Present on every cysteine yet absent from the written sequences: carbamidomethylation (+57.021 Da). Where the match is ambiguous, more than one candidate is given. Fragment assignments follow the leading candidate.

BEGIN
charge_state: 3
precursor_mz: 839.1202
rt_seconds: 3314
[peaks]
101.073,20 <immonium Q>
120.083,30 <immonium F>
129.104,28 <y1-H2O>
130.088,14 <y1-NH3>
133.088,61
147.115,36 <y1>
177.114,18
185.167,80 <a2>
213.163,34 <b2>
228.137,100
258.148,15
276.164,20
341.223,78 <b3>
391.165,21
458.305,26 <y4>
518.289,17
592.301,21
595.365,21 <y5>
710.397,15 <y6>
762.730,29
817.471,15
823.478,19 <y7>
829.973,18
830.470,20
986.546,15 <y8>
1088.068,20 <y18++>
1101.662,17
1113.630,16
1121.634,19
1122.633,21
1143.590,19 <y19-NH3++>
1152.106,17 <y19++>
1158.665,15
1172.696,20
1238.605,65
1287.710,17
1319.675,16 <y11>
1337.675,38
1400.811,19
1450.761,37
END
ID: VIQEQIEDKIADFYLDHPTIK
Probability: 0.90
Modified residues: none
Error: +15.2 ppm
Cleavages seen: 9 of 20
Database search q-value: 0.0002
Measured neutral mass: 2514.339 Da
Probable co-eluting peptide: VQLVGDDLFVTNTEK (2+), giving b2 228.137, y5 592.301, y11 1238.605, y12 1337.675, y13 1450.761

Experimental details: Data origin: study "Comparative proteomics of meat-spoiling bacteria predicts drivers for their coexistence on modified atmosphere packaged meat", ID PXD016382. Experimental condition: material: bacterial cells; medium: meat simulation medium; time: exponential growth phase. Peptides were generated by digestion with trypsin. Instrument and fragmentation method: Q Exactive HF-X, HCD.